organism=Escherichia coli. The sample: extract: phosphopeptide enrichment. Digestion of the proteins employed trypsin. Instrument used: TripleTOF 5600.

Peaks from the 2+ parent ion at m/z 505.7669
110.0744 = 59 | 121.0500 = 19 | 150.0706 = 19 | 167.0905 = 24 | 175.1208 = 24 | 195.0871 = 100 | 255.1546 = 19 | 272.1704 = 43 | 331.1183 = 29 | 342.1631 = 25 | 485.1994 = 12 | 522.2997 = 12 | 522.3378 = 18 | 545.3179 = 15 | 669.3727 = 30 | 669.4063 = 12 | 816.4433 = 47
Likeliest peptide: GHFFLHPR
Reliability: confident, 99%
PTMs: none | Calculated monoisotopic mass: 1009.5246 Da | Error: -5.3 ppm | Explained intensity: 53% | Backbone bonds with an ion: 4 of 7 | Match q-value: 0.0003 | Observed mass: 1009.519 Da | Order taken from the database: G1-H2, F4-H6
Assigned peaks: a2 at 167.0905; y1 at 175.1208; b2 at 195.0871; y2 at 272.1704; y5 at 669.3727; y6 at 816.4433